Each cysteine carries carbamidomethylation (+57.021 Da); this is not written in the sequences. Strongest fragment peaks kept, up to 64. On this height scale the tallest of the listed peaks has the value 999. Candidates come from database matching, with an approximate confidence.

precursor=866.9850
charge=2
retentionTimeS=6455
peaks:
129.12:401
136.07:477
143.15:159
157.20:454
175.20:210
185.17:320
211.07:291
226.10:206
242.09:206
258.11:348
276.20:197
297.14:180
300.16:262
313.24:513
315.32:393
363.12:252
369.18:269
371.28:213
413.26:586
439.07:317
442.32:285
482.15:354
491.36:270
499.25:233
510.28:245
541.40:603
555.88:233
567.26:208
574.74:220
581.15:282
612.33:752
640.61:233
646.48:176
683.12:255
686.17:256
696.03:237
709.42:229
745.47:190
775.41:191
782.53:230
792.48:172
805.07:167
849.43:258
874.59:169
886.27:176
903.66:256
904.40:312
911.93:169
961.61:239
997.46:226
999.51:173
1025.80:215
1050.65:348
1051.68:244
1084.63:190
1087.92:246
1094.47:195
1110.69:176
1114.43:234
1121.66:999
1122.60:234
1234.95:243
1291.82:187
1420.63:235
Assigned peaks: [(136.07, "Imm-Y"), (157.20, "a(2)"), (185.17, "b(2)"), (313.24, "b(3)"), (413.26, "y(4)"), (442.32, "b(4)"), (499.25, "b(5)"), (541.40, "y(5)"), (612.33, "b(6)"), (646.48, "y(12)++"), (709.42, "b(13)++"), (775.41, "y(7)"), (903.66, "y(8)"), (1050.65, "y(9)"), (1051.68, "y(9) M+1"), (1121.66, "y(10)"), (1122.60, "y(10) M+1"), (1291.82, "y(12)")]
Putative peptide: ALQEGIAFQYAKPLLA
Estimated confidence: high, 99%
Modified residues: none
Formula: C82H129N19O22
Bond coverage: 11 of 15
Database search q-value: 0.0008
Precursor neutral mass: 1731.955 Da
Order not shown by the fragments: A1-L2, Y10-A11, L14-A16

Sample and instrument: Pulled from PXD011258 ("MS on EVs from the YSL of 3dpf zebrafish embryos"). Material from Danio rerio was analysed. Experimental condition: material: extracellular vesicles. Proteolysis was carried out with trypsin. The measurements used LTQ Orbitrap as the mass spectrometer and HCD for fragmentation. Expect fragment mass errors of up to 0.5 m/z.